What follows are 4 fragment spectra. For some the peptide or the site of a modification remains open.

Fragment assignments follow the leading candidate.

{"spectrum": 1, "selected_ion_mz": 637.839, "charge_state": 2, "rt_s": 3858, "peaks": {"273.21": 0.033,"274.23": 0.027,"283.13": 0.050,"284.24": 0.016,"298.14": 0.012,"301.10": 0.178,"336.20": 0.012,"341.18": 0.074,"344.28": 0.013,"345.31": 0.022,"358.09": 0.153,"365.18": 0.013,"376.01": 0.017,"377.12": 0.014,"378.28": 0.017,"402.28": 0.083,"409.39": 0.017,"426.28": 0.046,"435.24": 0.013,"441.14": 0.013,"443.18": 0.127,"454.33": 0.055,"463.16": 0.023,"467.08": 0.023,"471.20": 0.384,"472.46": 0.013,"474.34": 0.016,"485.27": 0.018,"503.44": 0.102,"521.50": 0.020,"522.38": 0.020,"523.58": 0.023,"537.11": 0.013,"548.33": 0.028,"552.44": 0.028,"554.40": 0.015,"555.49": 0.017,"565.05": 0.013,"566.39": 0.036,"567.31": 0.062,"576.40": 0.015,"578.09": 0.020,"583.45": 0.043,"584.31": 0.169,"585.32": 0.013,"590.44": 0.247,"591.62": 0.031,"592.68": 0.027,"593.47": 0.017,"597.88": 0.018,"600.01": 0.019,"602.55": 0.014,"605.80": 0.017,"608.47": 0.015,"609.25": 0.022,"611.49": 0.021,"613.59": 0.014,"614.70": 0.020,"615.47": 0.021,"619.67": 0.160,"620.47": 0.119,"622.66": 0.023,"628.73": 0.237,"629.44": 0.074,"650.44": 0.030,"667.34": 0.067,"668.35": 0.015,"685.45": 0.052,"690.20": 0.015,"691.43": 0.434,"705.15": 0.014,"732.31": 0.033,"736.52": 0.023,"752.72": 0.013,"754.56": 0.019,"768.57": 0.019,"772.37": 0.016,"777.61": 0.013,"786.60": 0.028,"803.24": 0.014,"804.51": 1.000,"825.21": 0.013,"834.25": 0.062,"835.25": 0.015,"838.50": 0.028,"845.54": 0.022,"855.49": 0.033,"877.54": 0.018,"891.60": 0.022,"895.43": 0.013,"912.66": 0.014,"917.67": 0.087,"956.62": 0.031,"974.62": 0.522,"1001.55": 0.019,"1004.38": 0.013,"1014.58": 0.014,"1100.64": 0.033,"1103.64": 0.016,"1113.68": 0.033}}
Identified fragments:
- a2, 273.21
- b2-H2O, 283.13
- b2, 301.10
- b3-NH3, 341.18
- y3, 345.31
- b3, 358.09
- y4, 402.28
- a4, 443.18
- b4-NH3, 454.33
- b4, 471.20
- y5, 503.44
- y11++, 552.44
- b5-H2O, 566.39
- b5-NH3, 567.31
- b5, 584.31
- b5 M+1, 585.32
- y6, 590.44
- y6 M+1, 591.62
- prec-H2O++, 628.73
- b6-H2O, 667.34
- b6, 685.45
- y7, 691.43
- y8-H2O, 786.60
- y8, 804.51
- b8-H2O, 855.49
- y9, 917.67
- y10-H2O, 956.62
- y10, 974.62
- b11, 1100.64
First choice: (+57.02)-NEGILTSTGAVR
ID confidence: 0.80
Other contenders: something unlisted (0.20)

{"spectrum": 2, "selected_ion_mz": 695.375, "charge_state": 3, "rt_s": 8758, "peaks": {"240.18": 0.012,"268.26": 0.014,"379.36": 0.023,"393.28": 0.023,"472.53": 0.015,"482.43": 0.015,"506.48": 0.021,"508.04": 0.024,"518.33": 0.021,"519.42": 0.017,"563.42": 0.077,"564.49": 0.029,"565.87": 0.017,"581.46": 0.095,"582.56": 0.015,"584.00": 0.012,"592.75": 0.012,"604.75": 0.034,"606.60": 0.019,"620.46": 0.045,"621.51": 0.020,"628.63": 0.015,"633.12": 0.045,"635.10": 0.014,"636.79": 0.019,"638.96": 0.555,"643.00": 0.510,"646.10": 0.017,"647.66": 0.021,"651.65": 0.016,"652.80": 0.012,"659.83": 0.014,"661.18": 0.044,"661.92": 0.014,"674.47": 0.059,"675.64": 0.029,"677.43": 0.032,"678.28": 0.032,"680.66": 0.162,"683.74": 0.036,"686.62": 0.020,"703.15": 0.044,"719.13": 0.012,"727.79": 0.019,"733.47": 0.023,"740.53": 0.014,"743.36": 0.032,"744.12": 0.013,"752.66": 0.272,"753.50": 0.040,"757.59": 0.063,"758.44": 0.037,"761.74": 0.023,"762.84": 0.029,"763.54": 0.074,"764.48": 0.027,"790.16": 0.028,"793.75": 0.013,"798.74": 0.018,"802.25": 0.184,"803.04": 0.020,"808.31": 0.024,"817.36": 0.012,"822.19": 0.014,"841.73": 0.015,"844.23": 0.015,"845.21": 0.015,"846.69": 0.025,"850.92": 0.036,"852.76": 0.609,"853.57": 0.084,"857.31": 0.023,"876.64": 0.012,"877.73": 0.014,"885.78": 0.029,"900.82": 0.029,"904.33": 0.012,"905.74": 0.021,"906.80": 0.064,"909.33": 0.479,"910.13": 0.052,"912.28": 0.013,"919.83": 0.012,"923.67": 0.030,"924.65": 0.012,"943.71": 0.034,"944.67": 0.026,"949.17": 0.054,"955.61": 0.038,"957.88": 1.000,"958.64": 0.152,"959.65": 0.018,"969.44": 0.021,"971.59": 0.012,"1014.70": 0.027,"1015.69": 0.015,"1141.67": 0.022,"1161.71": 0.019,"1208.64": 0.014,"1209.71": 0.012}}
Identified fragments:
- y3, 393.28
- y4, 506.48
- y8++, 508.04
- b5 or y9++, 581.46
- y5, 620.46
- y5 M+1, 621.51
- y16+++, 638.96
- b6, 680.66
- y11++, 703.15
- y12++, 752.66
- y6, 757.59
- y6 M+1, 758.44
- b13++, 790.16
- y13++, 802.25
- b14++, 846.69
- y14++, 852.76
- y15++, 909.33
- b8, 923.67
- b8 M+1, 924.65
- y7, 943.71
- y7 M+1, 944.67
- b16++, 955.61
- y16++, 957.88
- y8, 1014.70
- y8 M+1, 1015.69
- b10, 1141.67
First choice: (+57.02)-LPITVVNEFAWHNLFAR
ID confidence: 0.85
Other contenders: something unlisted (0.15)
Cleavages seen: 14 of 16 | Stretches of unproven order: N7-E8, F15-A16

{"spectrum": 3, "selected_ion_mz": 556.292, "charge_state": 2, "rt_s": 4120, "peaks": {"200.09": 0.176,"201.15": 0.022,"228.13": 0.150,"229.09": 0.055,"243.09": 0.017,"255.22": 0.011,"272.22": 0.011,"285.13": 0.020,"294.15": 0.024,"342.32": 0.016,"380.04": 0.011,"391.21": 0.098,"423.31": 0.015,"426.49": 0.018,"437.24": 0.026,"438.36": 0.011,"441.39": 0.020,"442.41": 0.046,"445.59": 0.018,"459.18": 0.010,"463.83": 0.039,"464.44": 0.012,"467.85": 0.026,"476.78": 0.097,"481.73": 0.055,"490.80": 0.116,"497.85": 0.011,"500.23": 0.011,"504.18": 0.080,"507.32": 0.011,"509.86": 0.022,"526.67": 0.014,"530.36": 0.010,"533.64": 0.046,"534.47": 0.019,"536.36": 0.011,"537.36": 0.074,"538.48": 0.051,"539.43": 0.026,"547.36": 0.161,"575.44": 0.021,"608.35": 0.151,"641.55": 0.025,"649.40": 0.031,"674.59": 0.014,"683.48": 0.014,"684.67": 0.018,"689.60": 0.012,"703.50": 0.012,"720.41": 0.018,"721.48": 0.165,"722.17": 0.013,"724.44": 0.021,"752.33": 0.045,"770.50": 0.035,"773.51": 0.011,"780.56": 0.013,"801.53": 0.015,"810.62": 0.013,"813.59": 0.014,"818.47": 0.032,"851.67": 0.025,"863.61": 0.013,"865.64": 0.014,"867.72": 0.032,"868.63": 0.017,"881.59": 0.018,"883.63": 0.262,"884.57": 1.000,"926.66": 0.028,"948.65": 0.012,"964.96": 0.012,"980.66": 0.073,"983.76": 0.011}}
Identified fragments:
- a2, 200.09
- b2, 228.13
- y2, 294.15
- b3, 391.21
- b4, 504.18
- y4, 537.36
- prec-H2O++, 547.36
- b5, 575.44
- y5, 608.35
- y6, 721.48
- b7, 818.47
- y7, 884.57
First choice: (+57.02)-AVYLANEFK
ID confidence: 0.80
Other contenders: something unlisted (0.20)

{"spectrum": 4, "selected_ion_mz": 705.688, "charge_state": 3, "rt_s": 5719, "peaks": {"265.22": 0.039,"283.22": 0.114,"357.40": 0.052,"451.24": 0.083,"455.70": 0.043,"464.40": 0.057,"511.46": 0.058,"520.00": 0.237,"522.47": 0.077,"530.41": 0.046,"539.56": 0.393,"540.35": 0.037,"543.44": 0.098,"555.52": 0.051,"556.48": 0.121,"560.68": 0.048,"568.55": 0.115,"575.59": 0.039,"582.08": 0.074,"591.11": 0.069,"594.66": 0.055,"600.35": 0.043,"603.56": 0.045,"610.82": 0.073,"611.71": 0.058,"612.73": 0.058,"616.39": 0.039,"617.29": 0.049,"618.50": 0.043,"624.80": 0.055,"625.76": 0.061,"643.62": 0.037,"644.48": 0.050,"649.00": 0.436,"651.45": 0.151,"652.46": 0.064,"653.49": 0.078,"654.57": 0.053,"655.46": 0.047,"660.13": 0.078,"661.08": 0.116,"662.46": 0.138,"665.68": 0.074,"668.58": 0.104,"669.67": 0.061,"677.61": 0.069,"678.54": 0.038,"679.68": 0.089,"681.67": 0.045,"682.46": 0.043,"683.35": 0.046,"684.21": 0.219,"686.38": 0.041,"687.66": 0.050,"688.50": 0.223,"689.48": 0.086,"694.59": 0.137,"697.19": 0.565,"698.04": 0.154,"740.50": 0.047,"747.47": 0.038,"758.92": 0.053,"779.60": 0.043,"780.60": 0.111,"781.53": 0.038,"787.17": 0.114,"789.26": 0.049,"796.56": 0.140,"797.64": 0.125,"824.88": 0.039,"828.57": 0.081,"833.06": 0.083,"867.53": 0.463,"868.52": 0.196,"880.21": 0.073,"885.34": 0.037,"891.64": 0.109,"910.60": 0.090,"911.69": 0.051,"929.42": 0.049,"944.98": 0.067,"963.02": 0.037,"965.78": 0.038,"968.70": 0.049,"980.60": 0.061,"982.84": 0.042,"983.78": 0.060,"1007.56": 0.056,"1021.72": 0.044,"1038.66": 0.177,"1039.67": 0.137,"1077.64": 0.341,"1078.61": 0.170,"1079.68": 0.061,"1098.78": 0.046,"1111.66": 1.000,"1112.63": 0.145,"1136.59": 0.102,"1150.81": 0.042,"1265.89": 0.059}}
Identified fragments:
- b3, 357.40
- y3, 451.24
- b9++, 520.00
- y4, 522.47
- y9++, 539.56
- b4, 543.44
- b10++, 568.55
- b5, 600.35
- y10++, 603.56
- y5, 651.45
- y5 M+1, 652.46
- b12++, 668.58
- y6, 780.60
- y6 M+1, 781.53
- y14++, 787.17
- b7, 796.56
- b15++, 833.06
- y7, 867.53
- y7 M+1, 868.52
- y15++, 880.21
- b8, 910.60
- b8 M+1, 911.69
- y8, 980.60
- b9, 1038.66
- b9 M+1, 1039.67
- y9, 1077.64
- y9 M+1, 1078.61
First choice: KIDWGPVNQPISEEAFER
ID confidence: 0.99
Cleavages seen: 12 of 17 | Stretches of unproven order: K1-D3, P6-V7, F16-R18

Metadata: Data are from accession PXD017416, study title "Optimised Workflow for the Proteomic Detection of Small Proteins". Sample source (organism): Bacillus subtilis subsp. subtilis str. 168. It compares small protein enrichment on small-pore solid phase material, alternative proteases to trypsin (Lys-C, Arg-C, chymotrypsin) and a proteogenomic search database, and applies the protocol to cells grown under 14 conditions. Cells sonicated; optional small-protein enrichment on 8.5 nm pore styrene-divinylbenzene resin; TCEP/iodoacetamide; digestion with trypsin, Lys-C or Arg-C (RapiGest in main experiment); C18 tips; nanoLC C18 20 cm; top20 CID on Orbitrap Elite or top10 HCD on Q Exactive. The sample: strain: 168 trp+; material: cells; extract: trypsin digest; method: LTQ Orbitrap Elite, CID. Digestion protease: trypsin. Fragmentation mode: CID. Low-resolution MS/MS; allow 0.5 m/z on fragment masses.